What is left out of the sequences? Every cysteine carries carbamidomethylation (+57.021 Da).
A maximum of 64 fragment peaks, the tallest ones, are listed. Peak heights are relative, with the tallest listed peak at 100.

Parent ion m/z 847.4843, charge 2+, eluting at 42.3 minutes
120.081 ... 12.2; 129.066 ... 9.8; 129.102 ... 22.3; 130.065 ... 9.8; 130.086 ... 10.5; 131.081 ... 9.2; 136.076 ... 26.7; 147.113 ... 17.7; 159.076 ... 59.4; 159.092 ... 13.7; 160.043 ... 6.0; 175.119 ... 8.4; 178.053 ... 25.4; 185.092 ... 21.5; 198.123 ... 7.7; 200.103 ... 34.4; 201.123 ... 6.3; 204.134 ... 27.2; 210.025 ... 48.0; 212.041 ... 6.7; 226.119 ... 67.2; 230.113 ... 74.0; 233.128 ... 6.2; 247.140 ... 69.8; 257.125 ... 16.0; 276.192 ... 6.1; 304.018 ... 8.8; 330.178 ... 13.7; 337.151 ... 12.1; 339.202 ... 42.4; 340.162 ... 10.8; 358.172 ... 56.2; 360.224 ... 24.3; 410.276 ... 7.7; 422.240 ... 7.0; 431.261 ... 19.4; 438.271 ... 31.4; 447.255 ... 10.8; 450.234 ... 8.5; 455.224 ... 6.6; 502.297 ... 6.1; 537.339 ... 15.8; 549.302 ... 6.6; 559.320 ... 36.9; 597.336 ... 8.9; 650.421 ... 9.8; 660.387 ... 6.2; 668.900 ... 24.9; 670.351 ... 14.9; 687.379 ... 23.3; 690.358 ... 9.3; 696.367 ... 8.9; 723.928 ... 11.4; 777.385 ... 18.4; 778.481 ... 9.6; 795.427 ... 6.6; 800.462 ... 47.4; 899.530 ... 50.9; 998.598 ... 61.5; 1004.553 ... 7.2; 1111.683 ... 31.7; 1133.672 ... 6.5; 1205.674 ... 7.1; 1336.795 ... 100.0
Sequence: TGAQPQIVVLQGAAGVGK
Assignment confidence: very high, 99%
Modifications: none; Chemical formula: C74H128N22O23; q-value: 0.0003; Protein: NACHT, LRR and PYD domains-containing protein 14 (NLRP14, Q86W24); Location: 172-189; Taxon: Homo sapiens; Measured neutral mass: 1692.954 Da
What each peak is: 129.07 (internal-GA), 129.10 (y1-H2O), 130.09 (y1-NH3), 131.08 (a2), 147.11 (y1), 159.08 (b2), 198.12 (internal-QP-CO), 200.10 (internal-AQ), 204.13 (y2), 226.12 (internal-QP), 230.11 (b3), 257.13 (internal-GAQ), 330.18 (a4), 339.20 (internal-PQI), 340.16 (b4-H2O), 358.17 (b4), 360.22 (y4), 431.26 (y5), 438.27 (internal-PQIV), 455.22 (b5), 502.30 (y6), 537.34 (internal-PQIVV), 559.32 (y7), 650.42 (internal-PQIVVL), 660.39 (y14-NH3++), 668.90 (y14++), 670.35 (y8-NH3), 687.38 (y8), 696.37 (b7), 800.46 (y9), 899.53 (y10), 998.60 (y11), 1111.68 (y12), 1336.80 (y14)

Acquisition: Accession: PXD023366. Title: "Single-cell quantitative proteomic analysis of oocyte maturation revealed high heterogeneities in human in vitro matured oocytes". Biological source: Homo sapiens. Conditions of this sample: material: oocyte (single cell); time: metaphase II; treatment: in vivo maturation. The sample was digested using trypsin. Acquisition details: instrument Q Exactive HF, fragmentation HCD.